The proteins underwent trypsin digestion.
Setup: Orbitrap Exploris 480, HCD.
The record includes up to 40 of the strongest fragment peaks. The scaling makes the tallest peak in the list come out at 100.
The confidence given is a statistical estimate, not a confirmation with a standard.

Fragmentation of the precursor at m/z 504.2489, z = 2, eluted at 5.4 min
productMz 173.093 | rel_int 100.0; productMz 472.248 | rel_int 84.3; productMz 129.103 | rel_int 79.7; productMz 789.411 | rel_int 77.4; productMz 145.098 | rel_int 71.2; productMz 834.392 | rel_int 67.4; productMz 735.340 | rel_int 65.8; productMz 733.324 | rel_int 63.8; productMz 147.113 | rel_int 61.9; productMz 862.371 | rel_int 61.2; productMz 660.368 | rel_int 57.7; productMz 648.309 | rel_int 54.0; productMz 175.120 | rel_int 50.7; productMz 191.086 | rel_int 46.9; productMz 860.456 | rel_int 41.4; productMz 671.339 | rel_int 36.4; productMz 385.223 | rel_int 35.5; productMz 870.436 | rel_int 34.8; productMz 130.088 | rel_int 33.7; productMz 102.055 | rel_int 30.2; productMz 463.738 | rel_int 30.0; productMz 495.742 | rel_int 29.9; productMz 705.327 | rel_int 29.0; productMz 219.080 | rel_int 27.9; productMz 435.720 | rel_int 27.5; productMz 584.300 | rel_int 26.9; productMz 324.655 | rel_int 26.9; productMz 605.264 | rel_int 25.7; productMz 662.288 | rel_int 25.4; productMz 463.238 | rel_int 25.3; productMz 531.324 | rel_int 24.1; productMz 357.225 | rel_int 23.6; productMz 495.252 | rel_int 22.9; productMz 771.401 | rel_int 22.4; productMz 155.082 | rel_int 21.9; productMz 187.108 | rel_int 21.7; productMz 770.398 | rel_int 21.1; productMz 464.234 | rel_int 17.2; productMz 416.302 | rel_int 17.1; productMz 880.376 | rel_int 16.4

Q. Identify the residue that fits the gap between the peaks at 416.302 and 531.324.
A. Observed 115.022, residue mass 115.027, matched to aspartate (D).

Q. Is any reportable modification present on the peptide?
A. Yes. Present: oxidation on M1.

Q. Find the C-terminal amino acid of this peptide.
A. R, that is, arginine.

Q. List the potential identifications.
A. M(ox)AEEDLKR
How sure: almost certain, 99%

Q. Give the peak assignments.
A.
imm(E) 102.055
b2-CH4SO+ 155.082
y1+ 175.120
a2+ 191.086
b2+ 219.080
y3+ 416.302
prec-CH4SO++ 472.248
y4+ 531.324
y5+ 660.368
y6-H2O+ 771.401
y6+ 789.411
y7+ 860.456

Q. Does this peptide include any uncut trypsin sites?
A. 1, namely after K7.

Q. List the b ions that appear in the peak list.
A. b2.